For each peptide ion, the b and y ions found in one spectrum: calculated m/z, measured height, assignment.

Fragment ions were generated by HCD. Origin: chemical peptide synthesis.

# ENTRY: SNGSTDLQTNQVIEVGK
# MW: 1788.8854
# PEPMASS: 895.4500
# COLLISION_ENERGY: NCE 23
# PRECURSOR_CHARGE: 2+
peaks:
- 147.11 : 0.05 y1
- 202.08 : 0.06 b2
- 204.13 : 1.00 y2
- 259.10 : 0.07 b3
- 303.20 : 0.45 y3
- 346.14 : 0.08 b4
- 432.25 : 0.75 y4
- 447.18 : 0.02 b5
- 545.33 : 0.38 y5
- 562.21 : 0.15 b6
- 644.40 : 0.16 y6
- 675.29 : 0.19 b7
- 722.89 : 0.06 y13^2
- 766.40 : 0.07 y14^2
- 772.46 : 0.11 y7
- 794.91 : 0.22 y15^2
- 803.35 : 0.22 b8
- 851.93 : 0.02 y16^2
- 904.40 : 0.11 b9
- 987.55 : 0.70 y9
- 1018.44 : 0.05 b10
- 1115.61 : 0.63 y10
- 1146.50 : 0.06 b11
- 1228.69 : 0.20 y11
- 1245.57 : 0.14 b12
- 1343.72 : 0.22 y12
- 1358.65 : 0.25 b13
- 1444.76 : 0.11 y13
- 1487.70 : 0.12 b14
- 1586.77 : 0.19 b15
- 1588.82 : 0.01 y15

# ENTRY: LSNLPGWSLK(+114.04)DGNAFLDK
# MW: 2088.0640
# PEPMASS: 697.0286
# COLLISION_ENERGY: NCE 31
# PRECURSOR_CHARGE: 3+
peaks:
- 147.11 : 0.06 y1
- 201.12 : 0.11 b2
- 262.14 : 0.12 y2
- 315.17 : 0.30 b3
- 375.22 : 0.08 y3
- 428.25 : 0.07 b4
- 522.29 : 0.05 y4
- 561.28 : 0.07 y9^2
- 593.33 : 0.03 y5
- 617.82 : 0.03 y10^2
- 661.34 : 0.04 y11^2
- 707.37 : 0.02 y6
- 754.38 : 0.06 y12^2
- 764.39 : 0.13 y7
- 768.40 : 0.01 b7
- 782.89 : 0.04 y13^2
- 831.42 : 1.00 y14^2
- 879.42 : 0.19 y8
- 887.96 : 0.09 y15^2
- 944.98 : 0.02 y16^2
- 988.50 : 0.04 y17^2
- 1121.56 : 0.09 y9
- 1234.64 : 0.04 y10
- 1321.67 : 0.07 y11
- 1564.78 : 0.02 y13
- 1661.83 : 0.03 y14

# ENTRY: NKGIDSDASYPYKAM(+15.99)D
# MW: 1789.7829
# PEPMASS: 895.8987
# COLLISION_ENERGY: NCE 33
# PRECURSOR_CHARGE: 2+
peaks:
- 243.15 : 0.35 b2
- 281.08 : 0.17 y2
- 300.17 : 0.31 b3
- 352.12 : 0.15 y3
- 413.25 : 0.16 b4
- 480.21 : 0.45 y4
- 528.28 : 0.16 b5
- 643.28 : 0.11 y5
- 730.34 : 0.14 b7
- 740.33 : 1.00 y6
- 746.32 : 0.06 y13^2
- 755.86 : 0.08 b14^2
- 801.37 : 0.09 b8
- 888.41 : 0.09 b9
- 903.39 : 0.11 y7
- 990.42 : 0.13 y8
- 1051.47 : 0.34 b10
- 1061.46 : 0.12 y9
- 1263.52 : 0.07 y11
- 1311.59 : 0.12 b12
- 1378.55 : 0.14 y12
- 1548.65 : 0.12 y14

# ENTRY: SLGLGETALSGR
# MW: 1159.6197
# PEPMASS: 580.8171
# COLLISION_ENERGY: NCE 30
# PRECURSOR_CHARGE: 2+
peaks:
- 201.12 : 0.25 b2
- 232.14 : 0.03 y2
- 258.14 : 0.49 b3
- 319.17 : 0.09 y3
- 371.23 : 0.04 b4
- 432.26 : 0.11 y4
- 452.25 : 0.02 y9^2
- 480.76 : 0.02 y10^2
- 503.29 : 0.14 y5
- 537.30 : 0.02 y11^2
- 604.34 : 0.30 y6
- 733.38 : 0.18 y7
- 790.41 : 1.00 y8
- 903.49 : 0.12 y9
- 960.51 : 0.67 y10

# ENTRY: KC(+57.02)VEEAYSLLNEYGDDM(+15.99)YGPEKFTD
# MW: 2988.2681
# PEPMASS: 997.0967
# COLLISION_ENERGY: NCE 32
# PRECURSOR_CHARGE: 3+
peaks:
- 134.04 : 0.10 y1
- 235.09 : 0.97 y2
- 289.13 : 0.14 b2
- 359.17 : 0.03 b6^2
- 382.16 : 0.19 y3
- 388.20 : 0.24 b3
- 440.70 : 0.07 b7^2
- 484.21 : 0.33 b8^2
- 510.26 : 0.69 y4
- 517.24 : 0.19 b4
- 540.76 : 0.09 b9^2
- 597.30 : 0.09 b10^2
- 639.30 : 0.10 y5
- 646.29 : 0.48 b5
- 717.32 : 0.93 b6
- 718.84 : 0.57 b12^2
- 736.35 : 0.62 y6
- 777.31 : 0.09 y13^2
- 793.37 : 0.81 y7
- 880.39 : 0.76 b7
- 956.44 : 0.21 y8
- 967.42 : 0.83 b8
- 1080.50 : 1.00 b9
- 1103.47 : 0.10 y9
- 1193.59 : 0.43 b10
- 1218.50 : 0.10 y10
- 1307.63 : 0.09 b11
- 1333.53 : 0.07 y11
- 1390.55 : 0.22 y12
- 1436.67 : 0.10 b12

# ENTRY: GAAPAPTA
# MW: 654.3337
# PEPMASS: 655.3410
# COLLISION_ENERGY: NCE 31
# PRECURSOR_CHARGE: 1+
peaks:
- 129.07 : 0.02 b2
- 191.10 : 0.05 y2
- 200.10 : 0.04 b3
- 288.16 : 1.00 y3
- 297.16 : 0.14 b4
- 359.19 : 0.06 y4
- 368.19 : 0.10 b5
- 456.25 : 0.31 y5
- 465.25 : 0.02 b6
- 527.28 : 0.06 y6
- 566.29 : 0.01 b7

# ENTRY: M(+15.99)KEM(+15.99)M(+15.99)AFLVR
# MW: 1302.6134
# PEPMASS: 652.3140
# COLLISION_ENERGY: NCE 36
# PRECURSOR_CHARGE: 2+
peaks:
- 175.12 : 1.00 y1
- 274.19 : 0.30 y2
- 276.14 : 0.67 b2
- 387.27 : 0.42 y3
- 405.18 : 0.44 b3
- 534.34 : 0.58 y4
- 552.22 : 0.02 b4
- 578.80 : 0.28 y9^2
- 605.38 : 0.91 y5
- 752.41 : 0.30 y6
- 899.45 : 0.19 y7
- 1028.49 : 0.33 y8

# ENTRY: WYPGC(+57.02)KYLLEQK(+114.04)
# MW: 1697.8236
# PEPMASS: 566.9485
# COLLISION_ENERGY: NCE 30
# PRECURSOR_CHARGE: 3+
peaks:
- 261.16 : 0.42 y1
- 350.15 : 0.20 b2
- 389.21 : 0.13 y2
- 518.26 : 0.10 y3
- 598.31 : 0.02 y8^2
- 626.82 : 0.03 y9^2
- 631.34 : 0.15 y4
- 675.35 : 1.00 y10^2
- 719.84 : 0.03 b11^2
- 744.43 : 0.06 y5
- 756.88 : 0.05 y11^2
- 907.49 : 0.05 y6
- 1035.58 : 0.03 y7
- 1252.64 : 0.04 y9

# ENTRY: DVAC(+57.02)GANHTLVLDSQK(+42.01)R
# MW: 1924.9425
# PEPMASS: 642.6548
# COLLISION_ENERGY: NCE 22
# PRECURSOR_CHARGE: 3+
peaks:
- 175.12 : 0.02 y1
- 215.10 : 0.23 b2
- 280.66 : 0.01 y4^2
- 286.14 : 0.10 b3
- 338.17 : 0.02 y5^2
- 345.22 : 0.02 y2
- 394.72 : 0.15 y6^2
- 444.25 : 0.09 y7^2
- 446.17 : 0.02 b4
- 463.69 : 0.05 b9^2
- 473.28 : 0.04 y3
- 520.23 : 0.16 b10^2
- 560.32 : 0.14 y4
- 569.77 : 0.26 b11^2
- 626.31 : 0.12 b12^2
- 675.34 : 0.35 y5
- 676.87 : 0.02 y11^2
- 683.82 : 0.06 b13^2
- 712.39 : 0.01 y12^2
- 740.90 : 0.34 y13^2
- 788.43 : 0.27 y6
- 820.91 : 0.42 y14^2
- 856.43 : 1.00 y15^2
- 876.42 : 0.02 b16^2
- 887.49 : 0.15 y7
- 926.38 : 0.02 b9
- 1000.58 : 0.01 y8
- 1039.46 : 0.13 b10
- 1138.53 : 0.19 b11

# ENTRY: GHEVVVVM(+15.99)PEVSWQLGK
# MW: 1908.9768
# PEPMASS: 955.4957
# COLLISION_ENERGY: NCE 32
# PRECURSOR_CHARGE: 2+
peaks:
- 147.11 : 0.08 y1
- 195.09 : 0.67 b2
- 204.13 : 0.14 y2
- 317.22 : 0.13 y3
- 324.13 : 1.00 b3
- 423.20 : 0.73 b4
- 445.28 : 0.09 y4
- 522.27 : 0.64 b5
- 621.34 : 0.46 b6
- 631.36 : 0.13 y5
- 718.39 : 0.22 y6
- 720.40 : 0.26 b7
- 817.46 : 0.06 y7
- 867.44 : 0.17 b8
- 946.50 : 0.03 y8
- 1043.55 : 0.40 y9
- 1093.53 : 0.04 b10
- 1190.59 : 0.12 y10
- 1192.60 : 0.03 b11
- 1289.66 : 0.11 y11
- 1388.72 : 0.10 y12
- 1487.79 : 0.09 y13

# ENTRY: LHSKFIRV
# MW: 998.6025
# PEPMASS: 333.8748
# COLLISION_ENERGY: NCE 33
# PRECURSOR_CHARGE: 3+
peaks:
- 118.09 : 0.05 y1
- 251.15 : 0.50 b2
- 274.19 : 0.39 y2
- 338.18 : 0.07 b3
- 375.24 : 0.05 y6^2
- 387.27 : 1.00 y3
- 443.77 : 0.11 y7^2
- 534.34 : 0.93 y4
- 662.43 : 0.30 y5
- 749.47 : 0.70 y6

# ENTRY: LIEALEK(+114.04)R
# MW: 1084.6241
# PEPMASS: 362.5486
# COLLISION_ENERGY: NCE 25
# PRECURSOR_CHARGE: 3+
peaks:
- 175.12 : 0.25 y1
- 227.18 : 0.56 b2
- 330.20 : 0.30 y4^2
- 356.22 : 0.14 b3
- 365.71 : 0.14 y5^2
- 417.26 : 0.60 y2
- 427.26 : 0.19 b4
- 486.78 : 0.13 y7^2
- 546.30 : 1.00 y3
- 659.38 : 0.68 y4
- 730.42 : 0.62 y5
- 859.46 : 0.20 y6